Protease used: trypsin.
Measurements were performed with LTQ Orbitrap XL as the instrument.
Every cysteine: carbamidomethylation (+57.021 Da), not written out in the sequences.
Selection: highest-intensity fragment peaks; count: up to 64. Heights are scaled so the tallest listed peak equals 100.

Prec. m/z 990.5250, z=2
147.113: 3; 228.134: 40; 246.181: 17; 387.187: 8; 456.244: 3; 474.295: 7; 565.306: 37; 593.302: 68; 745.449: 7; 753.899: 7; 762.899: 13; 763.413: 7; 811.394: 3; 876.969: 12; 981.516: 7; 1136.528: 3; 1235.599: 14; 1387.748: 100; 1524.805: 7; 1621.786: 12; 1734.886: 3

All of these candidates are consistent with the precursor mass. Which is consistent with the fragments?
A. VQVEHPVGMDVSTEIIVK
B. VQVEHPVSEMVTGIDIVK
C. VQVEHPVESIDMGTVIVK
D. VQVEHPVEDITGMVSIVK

B, VQVEHPVSEMVTGIDIVK.

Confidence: very strong, 99%
Interpreted peaks: y1 at 147.113 | b2 at 228.134 | y2 at 246.181 | internal TGID at 387.187 | b4 at 456.244 | y4 at 474.295 | a5 at 565.306 | b5 at 593.302 | y7 at 745.449 | b14^2 at 753.899 | y14^2 at 762.899 | b15^2 at 811.394 | y16^2 at 876.969 | parent-18^2 at 981.516 | b10 at 1136.528 | b11 at 1235.599 | y13 at 1387.748 | y14 at 1524.805 | b15 at 1621.786 | b16 at 1734.886